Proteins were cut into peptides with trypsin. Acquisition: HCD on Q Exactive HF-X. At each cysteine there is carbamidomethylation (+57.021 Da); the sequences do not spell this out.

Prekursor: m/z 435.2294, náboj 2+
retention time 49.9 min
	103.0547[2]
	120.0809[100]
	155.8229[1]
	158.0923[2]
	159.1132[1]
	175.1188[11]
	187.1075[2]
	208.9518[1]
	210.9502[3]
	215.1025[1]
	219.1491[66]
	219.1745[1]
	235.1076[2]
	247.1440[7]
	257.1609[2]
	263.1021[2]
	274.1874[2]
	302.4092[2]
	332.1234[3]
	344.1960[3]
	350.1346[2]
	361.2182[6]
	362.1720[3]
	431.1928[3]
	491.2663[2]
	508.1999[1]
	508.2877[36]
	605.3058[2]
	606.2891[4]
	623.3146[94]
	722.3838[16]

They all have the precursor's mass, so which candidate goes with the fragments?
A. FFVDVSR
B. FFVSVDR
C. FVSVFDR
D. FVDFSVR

Answer: D
For the b and y ions, the match counts are 3 for A, 2 for B, 4 for C and 8 for D.

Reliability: 99%
Ion assignments: [(120.0809, "imm. F"), (158.0923, "y1-NH3"), (159.1132, "SV-CO internal"), (175.1188, "y1"), (187.1075, "SV internal"), (215.1025, "VD internal"), (219.1491, "a2"), (235.1076, "FS internal"), (247.1440, "b2"), (257.1609, "y2-NH3"), (263.1021, "DF internal"), (274.1874, "y2"), (332.1234, "DFS-H2O internal"), (344.1960, "y3-NH3"), (350.1346, "DFS internal"), (361.2182, "y3"), (362.1720, "b3"), (491.2663, "y4-NH3"), (508.2877, "y4"), (605.3058, "y5-H2O"), (606.2891, "y5-NH3"), (623.3146, "y5"), (722.3838, "y6")]